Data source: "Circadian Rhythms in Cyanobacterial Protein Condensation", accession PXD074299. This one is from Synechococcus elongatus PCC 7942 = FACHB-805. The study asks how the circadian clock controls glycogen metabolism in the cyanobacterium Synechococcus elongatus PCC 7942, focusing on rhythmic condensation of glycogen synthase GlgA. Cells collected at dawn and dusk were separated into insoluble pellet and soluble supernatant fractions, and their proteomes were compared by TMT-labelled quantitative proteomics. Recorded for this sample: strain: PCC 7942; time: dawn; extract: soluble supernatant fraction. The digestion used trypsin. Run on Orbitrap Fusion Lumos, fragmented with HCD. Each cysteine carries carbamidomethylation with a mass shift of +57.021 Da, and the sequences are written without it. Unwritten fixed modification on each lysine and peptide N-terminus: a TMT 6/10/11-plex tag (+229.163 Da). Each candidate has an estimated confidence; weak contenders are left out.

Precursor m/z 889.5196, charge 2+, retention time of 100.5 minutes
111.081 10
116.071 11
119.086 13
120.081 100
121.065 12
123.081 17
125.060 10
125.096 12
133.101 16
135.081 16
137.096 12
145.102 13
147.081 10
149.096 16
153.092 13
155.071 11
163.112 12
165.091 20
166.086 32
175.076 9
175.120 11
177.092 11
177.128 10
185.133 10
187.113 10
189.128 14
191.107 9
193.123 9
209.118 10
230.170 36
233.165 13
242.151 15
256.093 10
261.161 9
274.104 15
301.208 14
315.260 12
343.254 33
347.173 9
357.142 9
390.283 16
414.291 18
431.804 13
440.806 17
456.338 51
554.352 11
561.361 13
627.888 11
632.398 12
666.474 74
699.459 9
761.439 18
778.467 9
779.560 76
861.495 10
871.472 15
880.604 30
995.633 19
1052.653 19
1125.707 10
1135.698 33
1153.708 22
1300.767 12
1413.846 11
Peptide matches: {"ILPLLTDGTFLQAF": "confident, 99%"}
Chemical formula: C83[13C]4H137N16[15N]O22
Precursor error: +1.0 ppm
Backbone bonds with an ion: 11 of 13
From protein: Glucokinase (glk, Q31RR6)
Residues: 293-306
Protein's organism: Synechococcus elongatus
Observed mass: 1777.025 Da
Peptide ends: one end was not made by the enzyme
Order taken from the database: P3-L4, Q12-A13
Peak identities: {"imm. F": 120.081, "y1": 166.086, "intact tag": 230.170, "internal-FL-CO": 233.165, "internal-LQ": 242.151, "internal-TDG-H2O": 256.093, "internal-FL": 261.161, "internal-TDG": 274.104, "a1": 315.260, "b1": 343.254, "y3-H2O": 347.173, "b2": 456.338, "b4": 666.474, "b5": 779.560, "b6": 880.604, "b7": 995.633, "b8": 1052.653, "a9": 1125.707, "b9-H2O": 1135.698, "b9": 1153.708, "b10": 1300.767, "b11": 1413.846}